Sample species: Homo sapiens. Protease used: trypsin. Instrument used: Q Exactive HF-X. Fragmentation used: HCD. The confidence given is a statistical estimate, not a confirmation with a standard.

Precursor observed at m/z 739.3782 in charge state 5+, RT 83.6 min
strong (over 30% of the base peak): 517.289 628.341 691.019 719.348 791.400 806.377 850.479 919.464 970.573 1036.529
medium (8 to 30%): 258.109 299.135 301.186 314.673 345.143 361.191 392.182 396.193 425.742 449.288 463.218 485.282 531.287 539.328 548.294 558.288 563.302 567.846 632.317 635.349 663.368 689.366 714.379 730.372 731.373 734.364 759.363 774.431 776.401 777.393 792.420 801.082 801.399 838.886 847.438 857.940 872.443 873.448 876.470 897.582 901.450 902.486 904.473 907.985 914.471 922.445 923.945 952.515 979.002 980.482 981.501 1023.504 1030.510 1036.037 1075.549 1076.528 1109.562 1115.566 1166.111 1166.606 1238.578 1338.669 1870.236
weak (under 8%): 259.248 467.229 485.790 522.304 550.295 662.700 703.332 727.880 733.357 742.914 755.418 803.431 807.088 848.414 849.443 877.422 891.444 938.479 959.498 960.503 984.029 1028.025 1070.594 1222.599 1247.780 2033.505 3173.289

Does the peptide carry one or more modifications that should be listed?
No reportable modification.

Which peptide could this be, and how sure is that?
LTTHKEELYPKNPYLQDFLSAEGVLSSDGVWR, 99%

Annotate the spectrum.
361.191 y2, 517.289 y4, 632.317 y5, 719.348 y6, 806.377 y7, 919.464 y8, 1075.549 y10, 952.515 b8, 1115.566 b9, 558.288 b9^2+, 727.880 b12^2+, 776.401 b13^2+, 857.940 b14^2+, 914.471 b15^2+, 1036.037 b17^2+, 691.019 b17^3+, 1109.562 b18^2+, 1166.111 b19^2+, 873.448 b22^3+, 901.450 y8-H2O, 981.501 y18-NH3^2+, 849.443 b14-NH3^2+, 258.109 internal AEG, 345.143 internal SAEG, 1166.606 b19^2+ M+1
Apparently also in the isolation window: DLYANTVLSGGTTMYPGIADR (3+), giving 392.182 b3, 463.218 b4, 531.287 y5, 628.341 y6, 791.400 y7, 922.445 y8, 1238.578 y12